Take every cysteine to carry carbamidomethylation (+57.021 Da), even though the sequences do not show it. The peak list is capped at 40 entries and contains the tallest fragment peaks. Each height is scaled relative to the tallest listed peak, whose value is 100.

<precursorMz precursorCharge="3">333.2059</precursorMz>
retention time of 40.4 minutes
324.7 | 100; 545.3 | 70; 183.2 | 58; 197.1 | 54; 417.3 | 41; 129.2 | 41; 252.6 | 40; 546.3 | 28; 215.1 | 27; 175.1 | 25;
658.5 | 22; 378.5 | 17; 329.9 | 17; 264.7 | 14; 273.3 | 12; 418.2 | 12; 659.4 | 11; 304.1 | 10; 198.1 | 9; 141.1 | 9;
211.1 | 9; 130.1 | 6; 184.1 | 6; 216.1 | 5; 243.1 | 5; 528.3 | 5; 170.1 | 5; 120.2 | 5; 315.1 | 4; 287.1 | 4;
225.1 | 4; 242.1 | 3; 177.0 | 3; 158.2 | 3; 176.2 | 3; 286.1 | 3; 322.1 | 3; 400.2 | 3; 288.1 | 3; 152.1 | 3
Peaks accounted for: 175.1 y1 | 304.1 y2 | 417.3 y3 | 545.3 y4 | 273.3 y4(2+) | 658.5 y5 | 329.9 y5(2+) | 378.5 y6(2+) | 252.6 y6(3+) | 243.1 b2 | 286.1 y2-H2O | 400.2 y3-NH3 | 528.3 y4-NH3 | 225.1 b2-H2O | 322.1 b3-H2O | 215.1 a2 | 418.2 y3 M+1 | 546.3 y4 M+1 | 659.4 y5 M+1
Best hit: ELPIKLER
Chance of being right: 0.99
Elemental formula: C45H80N12O13
Calculated monoisotopic mass: 996.5968 Da
Precursor error: -0.9 ppm
Share of listed intensity explained: 51%
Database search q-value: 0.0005
Observed mass: 996.596 Da

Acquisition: Material from Methylorubrum extorquens PA1 was analysed. The sample: strain: PA1; material: bacterial cells; setting: in planta (Arabidopsis thaliana phyllosphere). The digesting enzyme was trypsin. Which instrument and fragmentation? Orbitrap Fusion and HCD. Fragment masses are of low resolution, good to about 0.5 m/z.